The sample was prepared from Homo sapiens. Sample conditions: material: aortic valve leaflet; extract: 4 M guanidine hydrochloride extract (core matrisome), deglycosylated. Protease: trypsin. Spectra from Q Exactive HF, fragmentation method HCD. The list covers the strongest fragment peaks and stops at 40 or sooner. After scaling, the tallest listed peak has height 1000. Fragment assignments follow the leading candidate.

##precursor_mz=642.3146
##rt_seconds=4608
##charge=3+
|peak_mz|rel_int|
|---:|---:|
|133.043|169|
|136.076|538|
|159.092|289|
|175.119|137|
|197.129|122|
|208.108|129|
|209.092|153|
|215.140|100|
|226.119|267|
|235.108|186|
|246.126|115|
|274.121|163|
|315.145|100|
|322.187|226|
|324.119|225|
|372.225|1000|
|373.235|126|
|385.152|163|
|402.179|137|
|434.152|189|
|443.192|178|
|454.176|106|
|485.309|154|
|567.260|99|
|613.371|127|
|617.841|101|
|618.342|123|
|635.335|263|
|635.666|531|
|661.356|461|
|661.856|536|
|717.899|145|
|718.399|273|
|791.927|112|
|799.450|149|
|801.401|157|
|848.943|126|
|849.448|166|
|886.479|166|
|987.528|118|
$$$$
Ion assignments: y3 = 372.225, y4 = 485.309, y5 = 613.371, y6 = 799.450, y7 = 886.479, y8 = 987.528, b3-H2O = 385.152, a2 = 215.140, int(SWQ) = 402.179, int(LC(cam)C(cam)) = 434.152, immonium C(cam) = 133.043, immonium Y = 136.076, immonium W = 159.092
Peptide call: ELC(cam)C(cam)LVYTSWQIPQK, probability 0.90
Formula: C86H133N21O25S2; Error: -0.2 ppm; Matched intensity: 38%; Backbone bonds with an ion: 6 of 14; Observed mass: 1923.922 Da; Stretches of unproven order: E1-Y7, P13-K15